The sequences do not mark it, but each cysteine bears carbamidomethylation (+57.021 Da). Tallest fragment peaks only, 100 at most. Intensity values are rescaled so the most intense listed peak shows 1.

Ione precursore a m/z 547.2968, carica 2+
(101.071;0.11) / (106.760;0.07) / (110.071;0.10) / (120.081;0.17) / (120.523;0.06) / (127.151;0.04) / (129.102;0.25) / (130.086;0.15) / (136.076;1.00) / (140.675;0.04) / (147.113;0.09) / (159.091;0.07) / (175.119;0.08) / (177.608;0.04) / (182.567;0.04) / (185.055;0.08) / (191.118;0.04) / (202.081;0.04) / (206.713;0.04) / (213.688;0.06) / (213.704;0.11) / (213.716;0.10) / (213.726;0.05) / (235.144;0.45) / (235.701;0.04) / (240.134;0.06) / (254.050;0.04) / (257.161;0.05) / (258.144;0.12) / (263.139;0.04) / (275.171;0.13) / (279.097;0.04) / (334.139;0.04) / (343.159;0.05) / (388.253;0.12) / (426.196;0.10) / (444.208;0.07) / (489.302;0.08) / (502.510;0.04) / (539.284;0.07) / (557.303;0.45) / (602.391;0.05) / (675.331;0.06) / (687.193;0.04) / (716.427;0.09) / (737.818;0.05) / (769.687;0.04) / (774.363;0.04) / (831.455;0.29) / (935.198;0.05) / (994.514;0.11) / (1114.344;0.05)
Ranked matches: {"VYDNLTLQK": "99%"}
Calculated mass: 1092.5815 Da
Mass error: -2.3 ppm
Explained intensity: 58%
Backbone bonds with an ion: 8 of 8
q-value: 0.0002
Taxon: Mus musculus
Residues whose order the peaks leave open: none
Fragment annotation: imm Q (101.071) | y1-H2O (129.102) | y1-NH3 (130.086) | imm Y (136.076) | y1 (147.113) | a2 (235.144) | y2-H2O (257.161) | y2-NH3 (258.144) | b2 (263.139) | y2 (275.171) | int. YD (279.097) | int. DNL (343.159) | y3 (388.253) | int. DNLT (444.208) | y4 (489.302) | y5 (602.391) | y6 (716.427) | y7 (831.455) | y8 (994.514)

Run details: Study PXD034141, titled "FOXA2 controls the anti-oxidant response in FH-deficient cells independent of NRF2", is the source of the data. Species: Mus musculus. Recorded for this sample: strain: Fh1-/- clone 1 cell line; material: cells; genotype: Fh1 knockout; time: 48 hours culture; extract: RIME immunoprecipitation, on-bead tryptic digest. enzyme=trypsin. MS/MS on Q Exactive HF, fragmentation by HCD.